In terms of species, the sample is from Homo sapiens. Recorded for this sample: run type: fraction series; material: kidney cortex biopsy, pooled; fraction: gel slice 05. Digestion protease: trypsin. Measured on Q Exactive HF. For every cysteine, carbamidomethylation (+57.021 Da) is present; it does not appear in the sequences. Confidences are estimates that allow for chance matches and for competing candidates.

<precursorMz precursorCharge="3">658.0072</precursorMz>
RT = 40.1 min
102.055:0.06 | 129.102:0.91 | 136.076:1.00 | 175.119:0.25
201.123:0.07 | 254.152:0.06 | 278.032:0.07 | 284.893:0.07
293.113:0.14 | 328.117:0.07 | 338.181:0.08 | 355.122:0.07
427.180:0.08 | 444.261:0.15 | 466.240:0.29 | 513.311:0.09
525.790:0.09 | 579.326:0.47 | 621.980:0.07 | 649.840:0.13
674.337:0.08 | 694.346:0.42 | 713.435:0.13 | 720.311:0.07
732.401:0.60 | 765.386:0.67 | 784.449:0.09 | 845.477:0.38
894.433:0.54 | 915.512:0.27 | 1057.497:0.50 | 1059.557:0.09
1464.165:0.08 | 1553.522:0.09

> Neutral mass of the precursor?
1971.000 Da. Working: subtract the proton mass 1.00728 from the m/z, then multiply by 3.

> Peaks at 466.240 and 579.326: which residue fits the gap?
A difference of 113.086 is observed; it matches leucine or isoleucine (L/I), residue mass 113.084.

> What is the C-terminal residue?
Arginine, symbol R.

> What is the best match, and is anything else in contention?
1) LKSKEDTIYEADLQYR | very high

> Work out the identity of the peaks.
immonium E = 102.055; immonium Y = 136.076; y1 = 175.119; int. YE = 293.113; y2 = 338.181; y3 = 466.240; y4 = 579.326; y5 = 694.346; y6 = 765.386; y7 = 894.433; b8 = 915.512; y8 = 1057.497

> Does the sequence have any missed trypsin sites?
2 left uncut: after K2 and K4.